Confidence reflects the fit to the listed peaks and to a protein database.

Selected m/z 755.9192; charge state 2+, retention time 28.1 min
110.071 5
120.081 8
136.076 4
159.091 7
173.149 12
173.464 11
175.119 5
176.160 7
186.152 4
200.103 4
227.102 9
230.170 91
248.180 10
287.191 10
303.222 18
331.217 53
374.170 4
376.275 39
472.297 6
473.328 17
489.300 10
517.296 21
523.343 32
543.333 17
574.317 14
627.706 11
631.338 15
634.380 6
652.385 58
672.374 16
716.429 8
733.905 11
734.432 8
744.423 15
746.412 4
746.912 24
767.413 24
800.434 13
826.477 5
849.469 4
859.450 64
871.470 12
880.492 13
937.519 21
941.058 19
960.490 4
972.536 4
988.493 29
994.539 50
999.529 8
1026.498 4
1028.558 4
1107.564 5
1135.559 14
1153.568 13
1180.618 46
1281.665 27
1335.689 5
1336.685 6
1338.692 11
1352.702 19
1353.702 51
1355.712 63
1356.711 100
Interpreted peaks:
- 120.081: Imm-F
- 159.091: Imm-W
- 230.170: whole tag
- 303.222: a1
- 331.217: b1
- 376.275: y1
- 489.300: a2
- 517.296: b2
- 523.343: y2
- 574.317: b3
- 631.338: b4
- 634.380: y3-H2O
- 652.385: y3
- 716.429: a5
- 744.423: b5
- 746.912: precursor-H2O++
- 767.413: y4
- 859.450: b6
- 880.492: y5
- 937.519: y6
- 960.490: a7
- 988.493: b7
- 994.539: y7
- 1107.564: a8
- 1135.559: b8
- 1180.618: y8
Assignment: (tmt)-TWGGLDEFK(tmt) 0.99
Modifications: a TMT 6/10/11-plex tag on the N-terminus and a TMT 6/10/11-plex tag on K9 | Elemental formula: C65[13C]8H109N13[15N]2O19 | Matched intensity: 56% | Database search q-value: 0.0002 | Protein: Superoxide dismutase (CTHT_0068710, G0SH51) | Location: 138-146 | Species: Chaetomium thermophilum | Stretches of unproven order: none

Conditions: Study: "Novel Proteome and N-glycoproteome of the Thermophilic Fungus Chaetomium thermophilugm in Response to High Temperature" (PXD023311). The sample was prepared from Thermochaetoides thermophila. Sample conditions: strain: CGMCC 3.17990; material: mycelium; medium: CCM medium; time: 3 days growth; temperature: 30, 50 and 55 °C mixed in one TMT set; fraction: 3. The digestion used trypsin. Measured on Q Exactive Plus (HCD).